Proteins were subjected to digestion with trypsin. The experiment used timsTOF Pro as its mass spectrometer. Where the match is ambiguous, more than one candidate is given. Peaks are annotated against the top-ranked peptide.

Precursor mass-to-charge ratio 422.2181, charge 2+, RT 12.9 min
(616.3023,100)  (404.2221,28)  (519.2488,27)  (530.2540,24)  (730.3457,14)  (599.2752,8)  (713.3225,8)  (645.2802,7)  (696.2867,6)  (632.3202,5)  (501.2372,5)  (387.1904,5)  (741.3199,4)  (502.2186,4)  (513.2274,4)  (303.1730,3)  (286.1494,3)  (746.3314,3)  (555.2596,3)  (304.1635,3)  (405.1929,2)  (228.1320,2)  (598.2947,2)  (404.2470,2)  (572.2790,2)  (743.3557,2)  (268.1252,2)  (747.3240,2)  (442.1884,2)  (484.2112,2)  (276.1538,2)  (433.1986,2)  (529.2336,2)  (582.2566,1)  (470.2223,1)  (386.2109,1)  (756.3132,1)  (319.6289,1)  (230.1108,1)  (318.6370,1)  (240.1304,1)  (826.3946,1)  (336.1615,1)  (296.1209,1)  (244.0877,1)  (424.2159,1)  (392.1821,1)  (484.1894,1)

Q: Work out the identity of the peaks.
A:
  616.3023 y5
  404.2221 y3
  519.2488 y4
  730.3457 y6
  599.2752 y5-NH3
  713.3225 y6-NH3
  501.2372 y4-H2O
  387.1904 y3-NH3
  502.2186 y4-NH3
  303.1730 y2
  286.1494 y2-NH3
  228.1320 b2
  598.2947 y5-H2O
  442.1884 int PDTQ
  386.2109 y3-H2O
  230.1108 int TQ

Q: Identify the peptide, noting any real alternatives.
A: INPDTQR
Match probability: 0.99
Next best: none

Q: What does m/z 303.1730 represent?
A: At m/z 303.1730 the ion is y2, which denotes the last 2 residues (QR), charge 1+.